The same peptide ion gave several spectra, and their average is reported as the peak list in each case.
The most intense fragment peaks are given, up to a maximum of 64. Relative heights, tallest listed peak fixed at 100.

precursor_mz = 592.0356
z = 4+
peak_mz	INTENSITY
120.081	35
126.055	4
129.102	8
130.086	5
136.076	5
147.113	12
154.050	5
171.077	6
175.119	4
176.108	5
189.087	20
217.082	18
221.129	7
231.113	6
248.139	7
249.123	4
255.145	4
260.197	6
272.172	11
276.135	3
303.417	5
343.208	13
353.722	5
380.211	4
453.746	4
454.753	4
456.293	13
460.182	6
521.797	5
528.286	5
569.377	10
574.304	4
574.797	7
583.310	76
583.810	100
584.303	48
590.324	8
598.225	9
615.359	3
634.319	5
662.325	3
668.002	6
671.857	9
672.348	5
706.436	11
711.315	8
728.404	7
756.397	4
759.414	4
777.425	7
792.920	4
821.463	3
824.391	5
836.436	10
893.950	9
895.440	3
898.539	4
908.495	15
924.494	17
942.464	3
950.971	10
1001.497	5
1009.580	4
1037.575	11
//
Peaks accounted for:
120.08: immonium F
136.08: immonium Y
175.12: y(1)
189.09: a(2)
217.08: b(2)
255.15: y(2)-NH3
272.17: y(2)
521.80: y(9)^2+
590.32: y(10)^2+
615.36: y(5)
634.32: y(16)^3+
668.00: y(17)^3+
671.86: y(11)^2+
672.35: y(11)^2+ iso1
728.40: y(12)^2+
792.92: y(13)^2+
836.44: y(14)^2+
893.95: y(15)^2+
942.46: y(16)-NH3^2+
950.97: y(16)^2+
1001.50: y(17)^2+
Proposed peptide: SEFTNDSELYHGN[+0.9840]RVPFVPR (confidence 99%)
Modified residues: deamidation on N13; Chemical formula: C105H153N29O34; Calculated monoisotopic mass: 2364.1135 Da; Intensity explained: 27%; Cleavages seen: 13 of 19; Residues whose order the peaks leave open: S1-E2, G12-V15, P16-V18

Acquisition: The origin of the sample is Escherichia coli. MS2 fragmentation method: HCD.